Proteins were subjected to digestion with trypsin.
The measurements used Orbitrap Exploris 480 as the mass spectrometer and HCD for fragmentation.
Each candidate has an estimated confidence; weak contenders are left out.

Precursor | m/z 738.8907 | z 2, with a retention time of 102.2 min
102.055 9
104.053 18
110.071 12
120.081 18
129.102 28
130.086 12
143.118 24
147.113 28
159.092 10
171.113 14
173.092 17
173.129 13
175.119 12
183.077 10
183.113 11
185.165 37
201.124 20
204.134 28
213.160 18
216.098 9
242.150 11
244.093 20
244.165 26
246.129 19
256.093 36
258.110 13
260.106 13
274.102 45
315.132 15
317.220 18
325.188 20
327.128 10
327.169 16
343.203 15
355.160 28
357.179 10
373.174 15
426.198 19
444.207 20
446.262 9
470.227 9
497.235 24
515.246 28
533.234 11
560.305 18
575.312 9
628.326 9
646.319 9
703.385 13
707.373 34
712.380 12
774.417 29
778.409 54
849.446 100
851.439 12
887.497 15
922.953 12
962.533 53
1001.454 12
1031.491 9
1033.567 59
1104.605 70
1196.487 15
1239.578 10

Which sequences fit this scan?
GDTVAAIAAFNEIGK
Probability correct: 99%
Could also be: none

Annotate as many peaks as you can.
102.055,imm. E
120.081,imm. F
129.102,y1-H2O
130.086,y1-NH3
143.118,internal VA-CO
147.113,y1
171.113,internal VA
173.129,internal TV-CO
183.113,internal TV-H2O
201.124,internal TV
204.134,y2
216.098,internal NE-CO
242.150,internal VAA
244.093,internal NE
256.093,b3-H2O
274.102,b3
317.220,y3
355.160,b4-H2O
357.179,internal NEI
373.174,b4
426.198,b5-H2O
444.207,b5
446.262,y4
497.235,b6-H2O
515.246,b6
560.305,y5
628.326,b7
707.373,y6
778.409,y7
849.446,y8
962.533,y9
1033.567,y10
1104.605,y11
Probably co-isolated: EAGIGSSSHSADDILAQLM(+15.99)APK (3+), giving y2 244.165, b3 258.110, y6 703.385, y7 774.417, y8 887.497